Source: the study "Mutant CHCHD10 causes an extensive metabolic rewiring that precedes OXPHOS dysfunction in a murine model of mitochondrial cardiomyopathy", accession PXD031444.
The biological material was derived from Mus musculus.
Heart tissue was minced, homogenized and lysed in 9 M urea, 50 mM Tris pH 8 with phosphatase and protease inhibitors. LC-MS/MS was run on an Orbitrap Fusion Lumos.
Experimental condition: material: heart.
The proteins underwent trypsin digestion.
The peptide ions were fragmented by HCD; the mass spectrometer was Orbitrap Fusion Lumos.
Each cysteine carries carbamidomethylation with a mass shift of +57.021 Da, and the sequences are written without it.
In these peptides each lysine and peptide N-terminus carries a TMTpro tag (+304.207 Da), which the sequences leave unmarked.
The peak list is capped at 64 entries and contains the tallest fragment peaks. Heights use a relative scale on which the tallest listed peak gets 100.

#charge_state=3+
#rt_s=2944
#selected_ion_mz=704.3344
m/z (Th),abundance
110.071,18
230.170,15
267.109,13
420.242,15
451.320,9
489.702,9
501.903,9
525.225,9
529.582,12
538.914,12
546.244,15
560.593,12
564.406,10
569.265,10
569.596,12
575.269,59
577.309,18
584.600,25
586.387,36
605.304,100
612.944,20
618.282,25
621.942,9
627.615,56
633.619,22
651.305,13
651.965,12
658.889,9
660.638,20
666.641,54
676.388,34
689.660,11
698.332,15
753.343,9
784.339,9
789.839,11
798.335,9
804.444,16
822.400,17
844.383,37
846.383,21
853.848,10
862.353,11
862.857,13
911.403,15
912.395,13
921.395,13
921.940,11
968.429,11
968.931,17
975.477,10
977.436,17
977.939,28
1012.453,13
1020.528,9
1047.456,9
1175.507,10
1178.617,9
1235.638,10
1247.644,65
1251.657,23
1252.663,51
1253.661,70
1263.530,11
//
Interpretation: none found